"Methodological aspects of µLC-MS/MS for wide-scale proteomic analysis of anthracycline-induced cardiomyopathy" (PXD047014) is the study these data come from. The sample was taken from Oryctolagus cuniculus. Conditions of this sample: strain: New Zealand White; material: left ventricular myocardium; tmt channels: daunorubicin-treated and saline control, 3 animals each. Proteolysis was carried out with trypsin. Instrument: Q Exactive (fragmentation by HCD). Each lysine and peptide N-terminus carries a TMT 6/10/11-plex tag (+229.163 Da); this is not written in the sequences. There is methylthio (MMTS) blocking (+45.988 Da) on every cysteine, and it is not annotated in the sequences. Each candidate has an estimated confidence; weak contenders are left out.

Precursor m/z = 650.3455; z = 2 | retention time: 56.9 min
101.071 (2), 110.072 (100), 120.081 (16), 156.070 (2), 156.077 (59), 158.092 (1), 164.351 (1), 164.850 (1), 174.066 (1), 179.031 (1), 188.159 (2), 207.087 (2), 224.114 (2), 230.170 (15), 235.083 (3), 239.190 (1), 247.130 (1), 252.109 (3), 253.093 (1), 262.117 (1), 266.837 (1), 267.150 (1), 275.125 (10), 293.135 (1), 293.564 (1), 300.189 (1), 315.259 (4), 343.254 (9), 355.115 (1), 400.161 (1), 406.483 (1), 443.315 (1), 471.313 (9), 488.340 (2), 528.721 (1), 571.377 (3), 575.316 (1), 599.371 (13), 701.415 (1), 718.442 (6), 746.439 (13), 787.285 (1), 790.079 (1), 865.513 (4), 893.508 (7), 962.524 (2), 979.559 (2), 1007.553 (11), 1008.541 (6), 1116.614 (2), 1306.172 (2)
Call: LQQFFNHH (very high)
Formula: C58[13C]4H87N16[15N]O14 | Precursor error: +3.2 ppm | Cleavages seen: 7 of 7 | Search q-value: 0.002 | Precursor neutral mass: 1298.676 Da | Order not fixed by the main ion series: none
Assigned peaks: y1 156.077, y2 293.135, b1 343.254, b2 471.313, b3 599.371, b4 746.439, b5 893.508, b6 1007.553, y2-H2O 275.125, a1 315.259, a2 443.315, a3 571.377, a4 718.442, a5 865.513, a6 979.559, NH-CO internal 224.114, NH internal 252.109, FN internal 262.117, imm. Q 101.071, imm. H 110.072, imm. F 120.081, intact tag 230.170